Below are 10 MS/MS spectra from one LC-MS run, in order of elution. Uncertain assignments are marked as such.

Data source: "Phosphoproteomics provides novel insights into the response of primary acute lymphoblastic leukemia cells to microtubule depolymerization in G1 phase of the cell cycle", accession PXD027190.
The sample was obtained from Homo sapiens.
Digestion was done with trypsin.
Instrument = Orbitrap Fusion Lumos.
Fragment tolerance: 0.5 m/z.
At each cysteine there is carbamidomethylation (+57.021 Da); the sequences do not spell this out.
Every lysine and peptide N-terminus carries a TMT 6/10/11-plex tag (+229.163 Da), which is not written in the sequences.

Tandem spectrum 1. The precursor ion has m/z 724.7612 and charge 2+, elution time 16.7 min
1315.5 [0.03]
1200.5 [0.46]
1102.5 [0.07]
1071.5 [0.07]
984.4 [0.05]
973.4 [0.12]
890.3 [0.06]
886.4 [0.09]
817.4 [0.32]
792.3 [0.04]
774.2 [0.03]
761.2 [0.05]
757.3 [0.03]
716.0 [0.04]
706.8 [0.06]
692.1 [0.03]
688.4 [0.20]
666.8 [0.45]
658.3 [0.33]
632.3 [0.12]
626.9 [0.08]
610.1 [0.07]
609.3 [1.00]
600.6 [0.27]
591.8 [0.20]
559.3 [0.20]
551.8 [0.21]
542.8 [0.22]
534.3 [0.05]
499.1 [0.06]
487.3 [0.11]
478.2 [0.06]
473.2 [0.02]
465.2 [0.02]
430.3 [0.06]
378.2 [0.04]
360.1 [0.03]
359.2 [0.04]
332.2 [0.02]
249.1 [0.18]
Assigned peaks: 249.1: y2; 359.2: b1; 378.2: y3; 430.3: b2; 465.2: y4; 534.3: y5-H3PO4; 559.3: b3; 609.3: b9-H3PO4++; 632.3: y5; 688.4: b4; 716.0: precursor-H2O++; 761.2: y6; 792.3: y7-H3PO4; 817.4: b5; 886.4: b6-H3PO4; 890.3: y7; 973.4: b7-H3PO4; 984.4: b6; 1071.5: b7; 1102.5: b8-H3PO4; 1200.5: b8; 1315.5: b9
Sequence: EAEEES[+79.9663]SEDD
Match confidence: 98%

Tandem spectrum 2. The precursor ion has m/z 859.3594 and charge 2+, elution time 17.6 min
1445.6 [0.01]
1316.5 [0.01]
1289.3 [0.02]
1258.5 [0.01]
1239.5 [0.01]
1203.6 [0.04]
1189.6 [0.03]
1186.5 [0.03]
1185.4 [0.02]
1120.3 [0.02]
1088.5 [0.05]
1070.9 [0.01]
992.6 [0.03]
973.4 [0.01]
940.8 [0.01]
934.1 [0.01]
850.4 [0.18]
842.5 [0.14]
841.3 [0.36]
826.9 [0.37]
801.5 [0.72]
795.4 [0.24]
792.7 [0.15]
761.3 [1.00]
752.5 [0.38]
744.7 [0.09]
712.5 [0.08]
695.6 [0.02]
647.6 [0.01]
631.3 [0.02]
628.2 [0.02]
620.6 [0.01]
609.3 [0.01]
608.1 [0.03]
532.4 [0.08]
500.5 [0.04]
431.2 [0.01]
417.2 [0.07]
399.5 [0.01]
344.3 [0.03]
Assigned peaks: 344.3: b1; 417.2: y3; 500.5: b3-H3PO4; 532.4: y4; 628.2: b4-H3PO4; 795.4: b5-H2O; 850.4: precursor-H2O++; 973.4: b7-H3PO4; 992.6: y8; 1088.5: b8-H3PO4; 1186.5: b8; 1189.6: y10-H3PO4; 1203.6: b9-H3PO4; 1316.5: b10-H3PO4; 1445.6: b11-H3PO4
Sequence: NSS[+79.9663]QSEEDDIER
Match confidence: 90%

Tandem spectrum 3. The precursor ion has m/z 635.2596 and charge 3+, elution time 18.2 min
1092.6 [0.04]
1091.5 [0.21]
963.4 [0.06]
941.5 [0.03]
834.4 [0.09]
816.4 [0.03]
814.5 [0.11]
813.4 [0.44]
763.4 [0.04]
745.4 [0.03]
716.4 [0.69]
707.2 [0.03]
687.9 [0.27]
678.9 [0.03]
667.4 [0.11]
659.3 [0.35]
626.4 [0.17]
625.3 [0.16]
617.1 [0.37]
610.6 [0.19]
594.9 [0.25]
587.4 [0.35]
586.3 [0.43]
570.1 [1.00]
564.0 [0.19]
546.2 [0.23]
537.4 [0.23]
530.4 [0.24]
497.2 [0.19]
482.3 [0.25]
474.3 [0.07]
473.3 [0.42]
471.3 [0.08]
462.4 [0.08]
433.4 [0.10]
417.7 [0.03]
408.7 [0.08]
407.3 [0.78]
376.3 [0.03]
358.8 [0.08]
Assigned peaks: 462.4: a2; 471.3: y9-H2O++; 530.4: b7++; 586.3: b3-H2O; 707.2: y13-H3PO4++; 816.4: b13-H3PO4++
Sequence: YPNCT[+79.9663]GGAAGY[+79.9663]IDR
Match confidence: 60%

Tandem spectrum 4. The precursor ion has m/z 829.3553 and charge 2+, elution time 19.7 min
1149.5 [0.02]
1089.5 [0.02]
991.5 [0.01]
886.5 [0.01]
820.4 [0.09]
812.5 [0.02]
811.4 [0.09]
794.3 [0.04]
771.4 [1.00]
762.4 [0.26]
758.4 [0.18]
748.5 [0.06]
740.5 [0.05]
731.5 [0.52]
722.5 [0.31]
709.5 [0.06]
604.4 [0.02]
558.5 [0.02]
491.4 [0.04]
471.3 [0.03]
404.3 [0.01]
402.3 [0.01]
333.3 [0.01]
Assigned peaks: 333.3: y3; 402.3: b2; 404.3: y4; 471.3: b3-H3PO4; 491.4: y5; 558.5: b4-H3PO4; 604.4: y6; 731.5: y8-NH3; 748.5: y8; 820.4: precursor-H2O++; 991.5: y11-H3PO4; 1089.5: y11; 1149.5: b9-H2O
Sequence: ATS[+79.9663]SSS[+79.9663]GSLSATGR
Match confidence: 45%
Could also be: ATS[+79.9663]SS[+79.9663]SGSLSATGR (confidence 35%); ATS[+79.9663]S[+79.9663]SSGSLSATGR (confidence 10%)
Same sequence; the site is what is uncertain.

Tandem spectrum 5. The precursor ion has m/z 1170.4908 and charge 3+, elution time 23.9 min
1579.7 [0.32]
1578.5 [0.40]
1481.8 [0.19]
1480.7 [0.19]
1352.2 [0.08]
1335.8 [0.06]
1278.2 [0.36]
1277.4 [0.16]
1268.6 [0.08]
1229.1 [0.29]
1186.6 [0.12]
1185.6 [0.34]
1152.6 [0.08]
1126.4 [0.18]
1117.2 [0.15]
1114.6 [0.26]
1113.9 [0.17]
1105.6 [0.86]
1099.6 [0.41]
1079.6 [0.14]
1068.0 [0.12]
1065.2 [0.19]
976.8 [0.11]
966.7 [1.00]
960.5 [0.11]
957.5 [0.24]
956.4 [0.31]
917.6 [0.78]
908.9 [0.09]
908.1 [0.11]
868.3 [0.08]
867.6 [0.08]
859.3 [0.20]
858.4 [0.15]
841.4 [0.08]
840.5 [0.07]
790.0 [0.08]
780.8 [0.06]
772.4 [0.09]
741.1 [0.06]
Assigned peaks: 772.4: y7; 780.8: y14-H2O++; 790.0: y14++; 841.4: b5 or y8-H2O; 858.4: b6-H3PO4; 859.3: y8; 867.6: b14-H3PO4++; 908.1: b14-H2O++; 956.4: b6; 957.5: b6 13C; 960.5: y9; 966.7: b15++ or y26+++; 1068.0: y19++; 1079.6: b17++; 1113.9: b18-H3PO4++; 1185.6: y11; 1186.6: y11 13C; 1268.6: y23-H2O++; 1335.8: y25-H3PO4++; 1480.7: y14-H3PO4; 1578.5: y14; 1579.7: y14 13C
Sequence: S[+79.9663]SEEVDGQHPAQEEVPES[+79.9663]PQTSGPEAENR
Match confidence: 55%
Could also be: SS[+79.9663]EEVDGQHPAQEEVPES[+79.9663]PQTSGPEAENR (confidence 35%)
Same sequence; the site is what is uncertain.

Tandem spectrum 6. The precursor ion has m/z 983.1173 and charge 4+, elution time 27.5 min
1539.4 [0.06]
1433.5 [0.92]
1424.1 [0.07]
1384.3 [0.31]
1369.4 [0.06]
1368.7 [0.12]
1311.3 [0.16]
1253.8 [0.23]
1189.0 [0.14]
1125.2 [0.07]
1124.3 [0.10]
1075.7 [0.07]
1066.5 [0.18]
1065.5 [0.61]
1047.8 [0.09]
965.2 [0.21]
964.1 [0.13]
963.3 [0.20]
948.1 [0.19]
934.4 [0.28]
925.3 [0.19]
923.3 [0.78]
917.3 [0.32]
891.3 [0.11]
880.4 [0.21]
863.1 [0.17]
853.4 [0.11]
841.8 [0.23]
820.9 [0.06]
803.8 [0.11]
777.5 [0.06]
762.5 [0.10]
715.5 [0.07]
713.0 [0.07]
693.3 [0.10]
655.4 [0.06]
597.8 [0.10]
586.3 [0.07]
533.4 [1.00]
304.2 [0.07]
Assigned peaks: 304.2: y2; 533.4: y4; 586.3: b3; 597.8: y9++; 655.4: y10++; 693.3: y5; 713.0: y11++; 715.5: b4; 777.5: y12++; 853.4: y6; 863.1: b13++; 891.3: b14++; 948.1: b15++; 1065.5: y8; 1066.5: y8 13C; 1075.7: b18-H3PO4++; 1124.3: b18++; 1189.0: b19++; 1253.8: b20++; 1311.3: b21++; 1368.7: b22++; 1384.3: b23-H3PO4++; 1424.1: b23-H2O++; 1433.5: b23++; 1539.4: b25++
Sequence: DLQEQDADAGS[+79.9663]ERGLS[+79.9663]GEEEDDEPDCCNDER
Match confidence: 99%

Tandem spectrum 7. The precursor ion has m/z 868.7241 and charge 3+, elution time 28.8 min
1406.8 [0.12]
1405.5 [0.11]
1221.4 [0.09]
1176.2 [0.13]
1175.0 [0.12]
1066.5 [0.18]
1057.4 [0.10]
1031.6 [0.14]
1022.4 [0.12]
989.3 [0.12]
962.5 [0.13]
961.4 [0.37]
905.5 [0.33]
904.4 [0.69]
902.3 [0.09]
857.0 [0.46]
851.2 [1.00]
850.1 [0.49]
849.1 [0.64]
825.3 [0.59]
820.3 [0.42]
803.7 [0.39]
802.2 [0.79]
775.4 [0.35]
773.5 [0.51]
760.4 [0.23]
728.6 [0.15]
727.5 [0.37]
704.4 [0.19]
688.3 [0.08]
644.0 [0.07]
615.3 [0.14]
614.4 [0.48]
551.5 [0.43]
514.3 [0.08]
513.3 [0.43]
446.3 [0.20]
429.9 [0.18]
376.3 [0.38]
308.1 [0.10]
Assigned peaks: 376.3: y1; 429.9: y5++; 446.3: b2; 513.3: y2; 514.3: y2 13C; 551.5: y7++; 614.4: y3; 615.3: y3 13C; 704.4: b4; 727.5: y4; 728.6: y4 13C; 760.4: b12-H3PO4++; 773.5: y11-H3PO4++ or y10++; 775.4: b5; 825.3: b13-H3PO4++; 851.2: y12++; 904.4: b6; 905.5: b6 13C; 961.4: b7; 962.5: b7 13C; 1221.4: b9
Sequence: TDEEAEGPYS[+79.9663]DNEMLTHK
Match confidence: 98%

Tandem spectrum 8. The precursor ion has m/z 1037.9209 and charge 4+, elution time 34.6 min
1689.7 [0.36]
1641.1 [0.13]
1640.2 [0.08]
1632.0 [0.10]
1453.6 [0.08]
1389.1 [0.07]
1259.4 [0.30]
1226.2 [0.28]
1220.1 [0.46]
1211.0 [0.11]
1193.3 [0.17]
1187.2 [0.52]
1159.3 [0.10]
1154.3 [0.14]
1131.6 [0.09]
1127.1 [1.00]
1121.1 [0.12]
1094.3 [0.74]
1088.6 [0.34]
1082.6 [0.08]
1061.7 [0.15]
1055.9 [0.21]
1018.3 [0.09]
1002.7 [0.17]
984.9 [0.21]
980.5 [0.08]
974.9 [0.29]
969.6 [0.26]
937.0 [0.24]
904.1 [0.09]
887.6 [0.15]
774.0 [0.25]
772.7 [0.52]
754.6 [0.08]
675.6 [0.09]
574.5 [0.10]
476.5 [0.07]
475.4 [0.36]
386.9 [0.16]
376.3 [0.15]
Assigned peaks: 376.3: y1; 386.9: y5++; 475.4: y2; 476.5: y2 13C; 574.5: y3; 675.6: y4; 754.6: y5-H2O; 772.7: y5; 887.6: y6; 1002.7: y7; 1055.9: y24+++; 1094.3: y16++; 1131.6: y8; 1259.4: b18++; 1632.0: y12 or b24++; 1640.2: b25-H3PO4++
Sequence: VDEEDS[+79.9663]DEESHHDEMS[+79.9663]EQEEELEDDPTVVK
Match confidence: 35%
Could also be: VDEEDSDEES[+79.9663]HHDEMS[+79.9663]EQEEELEDDPTVVK (confidence 30%); VDEEDS[+79.9663]DEES[+79.9663]HHDEMSEQEEELEDDPTVVK (confidence 25%)
Same sequence; the site is what is uncertain.

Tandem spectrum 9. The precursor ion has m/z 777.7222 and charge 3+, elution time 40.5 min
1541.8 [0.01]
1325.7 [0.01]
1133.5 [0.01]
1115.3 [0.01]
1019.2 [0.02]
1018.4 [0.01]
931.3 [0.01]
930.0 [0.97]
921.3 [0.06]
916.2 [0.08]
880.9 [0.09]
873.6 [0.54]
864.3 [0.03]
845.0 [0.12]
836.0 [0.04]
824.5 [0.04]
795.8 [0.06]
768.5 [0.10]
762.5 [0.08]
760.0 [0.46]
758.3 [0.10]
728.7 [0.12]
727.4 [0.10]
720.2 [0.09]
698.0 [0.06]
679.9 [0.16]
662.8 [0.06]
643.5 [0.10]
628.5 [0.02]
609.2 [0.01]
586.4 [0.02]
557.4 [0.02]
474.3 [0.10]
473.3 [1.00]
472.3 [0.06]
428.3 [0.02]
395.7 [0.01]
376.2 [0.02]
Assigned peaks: 376.2: y1; 428.3: b2; 473.3: y2; 474.3: y2 13C; 557.4: b3; 586.4: y3; 628.5: b4; 643.5: y4; 662.8: y10++; 698.0: b11-H2O++; 727.4: b5; 762.5: b12-H2O++; 795.8: b13-H3PO4++; 836.0: b13-H2O++; 845.0: b13++; 864.3: b14-H2O++; 873.6: b14++; 880.9: b15-H3PO4++; 930.0: b15++; 1325.7: b10; 1541.8: b12
Sequence: VVEAVNS[+79.9663]DSDSEFGIPK
Match confidence: 55%
Could also be: VVEAVNSDS[+79.9663]DSEFGIPK (confidence 30%); VVEAVNSDSDS[+79.9663]EFGIPK (confidence 15%)
Same sequence; the site is what is uncertain.

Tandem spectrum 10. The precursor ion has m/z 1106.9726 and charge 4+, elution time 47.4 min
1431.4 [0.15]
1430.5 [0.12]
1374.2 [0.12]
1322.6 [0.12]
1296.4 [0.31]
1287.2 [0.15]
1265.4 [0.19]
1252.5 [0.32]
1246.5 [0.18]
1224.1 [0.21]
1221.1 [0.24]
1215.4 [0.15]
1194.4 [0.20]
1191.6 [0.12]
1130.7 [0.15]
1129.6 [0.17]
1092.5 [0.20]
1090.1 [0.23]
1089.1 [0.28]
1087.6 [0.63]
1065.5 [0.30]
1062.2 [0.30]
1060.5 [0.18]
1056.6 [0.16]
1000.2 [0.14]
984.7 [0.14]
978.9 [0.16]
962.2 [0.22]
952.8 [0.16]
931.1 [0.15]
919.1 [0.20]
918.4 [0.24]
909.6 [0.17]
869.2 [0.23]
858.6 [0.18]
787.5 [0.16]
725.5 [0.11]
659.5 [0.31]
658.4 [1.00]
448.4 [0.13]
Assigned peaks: 448.4: y4; 658.4: y6; 659.5: y6 13C; 725.5: y13++; 787.5: y7; 858.6: y8; 918.4: b6-H2O or b15++; 1065.5: b7; 1194.4: b8; 1246.5: y23-H3PO4++; 1252.5: b21++; 1265.4: b9; 1296.4: y24-H3PO4++; 1322.6: b10; 1431.4: y26++
Sequence: NLS[+79.9663]PSQEEAGLEDGVS[+79.9663]GEISDTELEQTDSCAEPLSEGR
Match confidence: 30%
Could also be: NLS[+79.9663]PSQEEAGLEDGVSGEIS[+79.9663]DTELEQTDSCAEPLSEGR (confidence 20%); NLS[+79.9663]PS[+79.9663]QEEAGLEDGVSGEISDTELEQTDSCAEPLSEGR (confidence 10%); NLS[+79.9663]PSQEEAGLEDGVSGEISDTELEQTDS[+79.9663]CAEPLSEGR (confidence 5%)
Same sequence; the site is what is uncertain.